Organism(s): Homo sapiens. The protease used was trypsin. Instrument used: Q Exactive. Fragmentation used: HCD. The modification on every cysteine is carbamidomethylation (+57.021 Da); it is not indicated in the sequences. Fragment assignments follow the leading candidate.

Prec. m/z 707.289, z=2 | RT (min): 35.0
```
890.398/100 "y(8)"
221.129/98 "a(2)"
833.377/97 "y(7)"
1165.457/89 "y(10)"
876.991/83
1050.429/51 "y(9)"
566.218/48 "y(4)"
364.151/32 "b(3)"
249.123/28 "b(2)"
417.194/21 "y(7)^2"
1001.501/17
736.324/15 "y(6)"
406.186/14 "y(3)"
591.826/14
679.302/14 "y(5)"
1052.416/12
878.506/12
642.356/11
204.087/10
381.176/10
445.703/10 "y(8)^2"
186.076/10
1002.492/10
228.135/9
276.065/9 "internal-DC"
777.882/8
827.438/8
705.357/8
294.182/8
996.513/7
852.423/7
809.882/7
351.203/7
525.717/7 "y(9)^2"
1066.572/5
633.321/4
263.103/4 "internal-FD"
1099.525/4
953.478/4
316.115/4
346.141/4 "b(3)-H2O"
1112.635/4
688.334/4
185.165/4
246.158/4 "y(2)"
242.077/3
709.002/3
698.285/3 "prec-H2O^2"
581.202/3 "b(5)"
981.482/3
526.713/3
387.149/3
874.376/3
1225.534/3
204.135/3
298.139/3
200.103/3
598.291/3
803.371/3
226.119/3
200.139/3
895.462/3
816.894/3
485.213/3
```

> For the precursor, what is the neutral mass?
1412.563 Da. Working: subtract the proton mass 1.00728 from the m/z, then multiply by 2.

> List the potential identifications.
{"TFDCGPGLCCAR": "99%"}

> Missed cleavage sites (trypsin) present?
There are none.

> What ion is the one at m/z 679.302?
Assignment for m/z 679.302: y(5), i.e. the last 5 residues (LCCAR), charge 1+.